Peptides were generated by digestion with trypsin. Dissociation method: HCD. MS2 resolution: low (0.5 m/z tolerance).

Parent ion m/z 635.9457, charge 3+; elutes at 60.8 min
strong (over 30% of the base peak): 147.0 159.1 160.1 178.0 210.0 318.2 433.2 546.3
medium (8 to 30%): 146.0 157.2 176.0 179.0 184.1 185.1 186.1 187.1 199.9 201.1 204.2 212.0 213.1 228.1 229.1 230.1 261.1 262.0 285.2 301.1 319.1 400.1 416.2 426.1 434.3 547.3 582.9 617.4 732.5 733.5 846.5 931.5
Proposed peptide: GTSGNDNWDLNDALDGGGK, very strong
Modified residues: none; Formula: C77H116N24O33; Calculated monoisotopic mass: 1904.8137 Da; Specificity: one end was not made by the enzyme; Residues the ladder does not order: G1-L10
Peak labels: 147.0 (y1) | 186.1 (y2-H2O) | 204.2 (y2) | 228.1 (b3-H2O) | 261.1 (y3) | 285.2 (b4-H2O) | 318.2 (y4) | 400.1 (b5-NH3) | 416.2 (y5-NH3) | 433.2 (y5) | 434.3 (y5 13C) | 546.3 (y6) | 547.3 (y6 13C) | 617.4 (y7) | 732.5 (y8) | 846.5 (y9)